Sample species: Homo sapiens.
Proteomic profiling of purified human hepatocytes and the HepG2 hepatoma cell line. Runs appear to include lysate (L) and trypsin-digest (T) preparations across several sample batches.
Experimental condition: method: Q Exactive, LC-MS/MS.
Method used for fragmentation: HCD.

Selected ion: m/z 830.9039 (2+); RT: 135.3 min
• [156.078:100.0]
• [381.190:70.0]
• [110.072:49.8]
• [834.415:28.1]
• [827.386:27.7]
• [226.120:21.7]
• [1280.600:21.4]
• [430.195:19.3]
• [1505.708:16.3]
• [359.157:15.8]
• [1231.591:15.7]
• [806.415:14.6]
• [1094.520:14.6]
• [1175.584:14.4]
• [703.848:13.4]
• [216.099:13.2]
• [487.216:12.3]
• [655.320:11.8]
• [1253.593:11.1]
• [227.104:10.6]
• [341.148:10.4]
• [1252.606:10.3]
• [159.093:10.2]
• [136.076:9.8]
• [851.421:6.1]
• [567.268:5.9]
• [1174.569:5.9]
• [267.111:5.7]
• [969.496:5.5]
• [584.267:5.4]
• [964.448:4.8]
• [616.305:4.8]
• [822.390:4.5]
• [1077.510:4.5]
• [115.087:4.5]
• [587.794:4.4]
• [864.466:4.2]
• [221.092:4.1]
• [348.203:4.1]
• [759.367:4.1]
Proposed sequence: [Acetyl]-TTNAGPLHPYWPQH (0.99)
PTMs: acetylation on the N-terminus | Monoisotopic mass: 1659.7794 Da | Error: +8.3 ppm | Backbone bonds with an ion: 10 of 13 | From protein: 3-beta-hydroxysteroid-Delta(8),Delta(7)-isomerase (EBP, Q15125) | Position in protein: 2-15 | Measured neutral mass: 1659.793 Da
Peaks accounted for:
110.07,H immonium
136.08,Y immonium
156.08,y1
159.09,W immonium
216.10,int TN
226.12,int PQ
227.10,b2-H2O
267.11,y2-NH3
341.15,b3-H2O
348.20,int PLH
359.16,b3
381.19,y3
430.20,b4
487.22,b5
567.27,y4
584.27,b6
587.79,y9²⁺
616.31,y10²⁺
759.37,y13²⁺
806.42,a8
822.39,parent-NH3²⁺
827.39,y6
834.42,b8
964.45,y7
1077.51,y8
1094.52,b10
1174.57,y9
1231.59,y10
1252.61,a11
1280.60,b11
1505.71,b13